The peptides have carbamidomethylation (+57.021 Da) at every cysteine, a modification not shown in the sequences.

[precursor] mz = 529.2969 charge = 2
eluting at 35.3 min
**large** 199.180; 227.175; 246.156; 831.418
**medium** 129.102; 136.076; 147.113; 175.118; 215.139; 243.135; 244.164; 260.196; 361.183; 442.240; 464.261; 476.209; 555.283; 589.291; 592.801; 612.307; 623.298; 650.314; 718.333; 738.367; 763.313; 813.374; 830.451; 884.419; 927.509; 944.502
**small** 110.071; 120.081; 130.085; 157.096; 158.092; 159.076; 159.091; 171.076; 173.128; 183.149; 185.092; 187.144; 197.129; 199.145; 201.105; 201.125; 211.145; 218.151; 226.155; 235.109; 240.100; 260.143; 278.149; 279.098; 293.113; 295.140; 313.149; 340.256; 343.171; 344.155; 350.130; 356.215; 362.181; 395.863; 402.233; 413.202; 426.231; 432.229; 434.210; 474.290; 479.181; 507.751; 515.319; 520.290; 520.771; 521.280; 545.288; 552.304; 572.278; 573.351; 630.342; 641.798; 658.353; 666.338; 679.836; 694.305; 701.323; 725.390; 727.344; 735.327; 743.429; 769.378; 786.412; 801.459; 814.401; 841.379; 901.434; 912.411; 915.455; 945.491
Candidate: IILEIDN[Deamidated]AR
Confidence: confident, 99%
Not ruled out: n/a
Modified residues: deamidation on N7
Chemical formula: C46H80N12O16
Calculated monoisotopic mass: 1056.5815 Da
Backbone bonds with an ion: 8 of 8
Protein match: IF rod domain-containing protein (KRT13, A0A3Q1LJB2)
Location: 172-180
Protein's organism: Bos taurus
Peak annotations: 199.180 (a2) | 246.156 (y2) | 831.418 (y7) | 227.175 (b2) | 718.333 (y6) | 589.291 (y5) | 361.183 (y3) | 175.118 (y1) | 215.139 (internal LE-CO) | 944.502 (y8) | 476.209 (y4) | 243.135 (internal LE) | 520.290 (prec-H2O++) | 343.171 (y3-H2O) | 158.092 (y1-NH3) | 344.155 (y3-NH3) | 340.256 (b3) | 814.401 (y7-NH3) | 356.215 (internal ILE)

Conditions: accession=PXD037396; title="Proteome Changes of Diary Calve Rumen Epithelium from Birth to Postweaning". This one is from Bos taurus. Sample conditions: strain: Holstein; material: rumen epithelium. Protease used: trypsin. Instrument and fragmentation method: Q Exactive HF, HCD.